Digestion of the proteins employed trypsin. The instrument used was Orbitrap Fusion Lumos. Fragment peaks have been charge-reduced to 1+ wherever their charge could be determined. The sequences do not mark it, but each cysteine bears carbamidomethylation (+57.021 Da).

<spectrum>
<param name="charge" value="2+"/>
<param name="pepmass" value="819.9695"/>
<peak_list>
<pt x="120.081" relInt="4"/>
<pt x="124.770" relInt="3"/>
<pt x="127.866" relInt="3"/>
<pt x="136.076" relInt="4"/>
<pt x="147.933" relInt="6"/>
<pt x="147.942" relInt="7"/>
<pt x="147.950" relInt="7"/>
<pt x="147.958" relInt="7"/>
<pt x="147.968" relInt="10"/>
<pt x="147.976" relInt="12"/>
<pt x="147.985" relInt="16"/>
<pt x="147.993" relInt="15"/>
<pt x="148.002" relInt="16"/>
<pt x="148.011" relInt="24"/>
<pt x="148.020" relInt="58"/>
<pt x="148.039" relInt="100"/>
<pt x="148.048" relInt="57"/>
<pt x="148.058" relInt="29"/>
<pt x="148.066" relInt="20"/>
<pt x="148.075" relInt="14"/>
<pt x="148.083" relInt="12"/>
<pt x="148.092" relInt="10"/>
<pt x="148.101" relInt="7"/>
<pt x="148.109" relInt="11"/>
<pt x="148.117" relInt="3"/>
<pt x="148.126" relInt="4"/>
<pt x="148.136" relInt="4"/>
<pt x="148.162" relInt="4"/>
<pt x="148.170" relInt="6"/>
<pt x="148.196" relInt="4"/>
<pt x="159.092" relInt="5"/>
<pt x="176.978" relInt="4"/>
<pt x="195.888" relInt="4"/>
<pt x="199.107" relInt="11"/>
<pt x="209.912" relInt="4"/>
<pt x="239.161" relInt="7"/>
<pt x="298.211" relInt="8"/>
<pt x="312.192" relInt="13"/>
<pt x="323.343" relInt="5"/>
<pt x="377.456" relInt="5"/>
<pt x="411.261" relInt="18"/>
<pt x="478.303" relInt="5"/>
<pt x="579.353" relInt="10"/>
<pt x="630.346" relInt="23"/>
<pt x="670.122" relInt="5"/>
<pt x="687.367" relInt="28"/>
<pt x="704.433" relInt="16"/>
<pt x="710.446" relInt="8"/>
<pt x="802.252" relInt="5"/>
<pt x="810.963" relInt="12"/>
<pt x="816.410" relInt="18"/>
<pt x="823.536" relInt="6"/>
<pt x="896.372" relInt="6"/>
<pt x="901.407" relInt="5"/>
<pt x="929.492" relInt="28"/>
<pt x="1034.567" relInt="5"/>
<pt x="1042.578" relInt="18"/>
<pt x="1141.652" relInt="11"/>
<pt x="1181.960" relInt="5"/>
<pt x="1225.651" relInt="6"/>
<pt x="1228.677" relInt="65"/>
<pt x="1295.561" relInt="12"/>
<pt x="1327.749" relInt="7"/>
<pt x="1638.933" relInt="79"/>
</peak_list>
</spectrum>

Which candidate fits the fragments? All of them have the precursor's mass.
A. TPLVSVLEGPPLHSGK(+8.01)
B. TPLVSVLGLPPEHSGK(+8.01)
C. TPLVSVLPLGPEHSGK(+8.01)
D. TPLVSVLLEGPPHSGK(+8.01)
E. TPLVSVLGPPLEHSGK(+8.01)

D. Count of matched b and y ions: 9 for A, 9 for B, 9 for C, 13 for D and 9 for E.

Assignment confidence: 99%
Fragment annotation: b2 199.107, b3 312.192, b4 411.261, b6-H2O 579.353, y6 630.346, y7 687.367, b7 710.446, p-H2O^2+ 810.963, y8 816.410, b8 823.536, y9 929.492, y10 1042.578, y11 1141.652, y12 1228.677, y13 1327.749, p 1638.933